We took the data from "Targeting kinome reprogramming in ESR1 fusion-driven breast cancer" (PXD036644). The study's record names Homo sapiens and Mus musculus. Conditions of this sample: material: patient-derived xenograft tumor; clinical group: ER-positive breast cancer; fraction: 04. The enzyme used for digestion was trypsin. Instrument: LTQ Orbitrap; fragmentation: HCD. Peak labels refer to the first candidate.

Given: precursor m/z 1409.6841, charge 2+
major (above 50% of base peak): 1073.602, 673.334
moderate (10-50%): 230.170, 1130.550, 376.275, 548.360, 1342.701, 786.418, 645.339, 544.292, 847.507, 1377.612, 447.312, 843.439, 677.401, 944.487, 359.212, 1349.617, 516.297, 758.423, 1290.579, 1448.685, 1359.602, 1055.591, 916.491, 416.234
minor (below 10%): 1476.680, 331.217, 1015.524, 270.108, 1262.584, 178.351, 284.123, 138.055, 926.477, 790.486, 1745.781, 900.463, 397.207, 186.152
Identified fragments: 376.275: y(1), 447.312: y(2), 548.360: y(3), 677.401: y(4), 790.486: y(5), 847.507: y(6), 1073.602: y(8), 1342.701: y(11), 359.212: b(1), 416.234: b(2), 544.292: b(3), 673.334: b(4), 786.418: b(5), 843.439: b(6), 944.487: b(7), 1015.524: b(8), 1130.550: b(9), 1290.579: b(10), 1377.612: b(11), 1476.680: b(12), 1745.781: b(15), 1055.591: y(8)-H2O, 926.477: b(7)-H2O, 1359.602: b(11)-H2O, 331.217: a(1), 516.297: a(3), 645.339: a(4), 758.423: a(5), 916.491: a(7), 1262.584: a(10), 1349.617: a(11), 1448.685: a(12), 270.108: PGD internal, 284.123: PEG internal, 397.207: PEGL internal, 230.170: tag ion
Candidate: (tmt)-EGQELGTADC(cam)SVPGDPEGLETAK(tmt)
Est. probability: 90%
Modified residues: a TMT 6/10/11-plex tag on the N-terminus, carbamidomethylation on C10 and a TMT 6/10/11-plex tag on K23
Monoisotopic mass: 2817.3744 Da
Intensity explained: 97%
Bonds covered: 19 of 22
Protein: Breast carcinoma-amplified sequence 1 (BCAS1, O75363)